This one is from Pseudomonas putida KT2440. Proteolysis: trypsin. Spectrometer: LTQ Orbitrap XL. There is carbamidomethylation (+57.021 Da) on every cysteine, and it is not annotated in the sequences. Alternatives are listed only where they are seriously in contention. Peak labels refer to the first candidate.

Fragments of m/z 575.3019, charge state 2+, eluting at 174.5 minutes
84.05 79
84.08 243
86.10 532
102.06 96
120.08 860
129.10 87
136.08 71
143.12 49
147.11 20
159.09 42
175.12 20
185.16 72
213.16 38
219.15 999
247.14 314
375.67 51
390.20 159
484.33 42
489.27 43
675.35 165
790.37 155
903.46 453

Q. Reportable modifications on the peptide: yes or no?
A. No, nothing to report.

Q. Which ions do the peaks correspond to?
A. y1+ = 147.11, y3+ = 390.20, y4+ = 489.27, y5+ = 675.35, y6+ = 790.37, y7+ = 903.46, b2+ = 247.14, y1-H2O+ = 129.10, a2+ = 219.15, int VL-CO = 185.16, int VL = 213.16, imm(E-H2O) = 84.05, imm(K-NH3) = 84.08, imm(L/I) = 86.10, imm(E) = 102.06, imm(F) = 120.08, imm(W) = 159.09

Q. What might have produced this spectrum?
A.
#1 FVLDWVNEK - 99%

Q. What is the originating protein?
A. Chromosomal replication initiator protein DnaA (dnaA, P0A116), residues 46 to 54.

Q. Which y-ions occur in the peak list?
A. y1, y3, y4, y5, y6 and y7.

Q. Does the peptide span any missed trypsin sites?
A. The peptide contains none.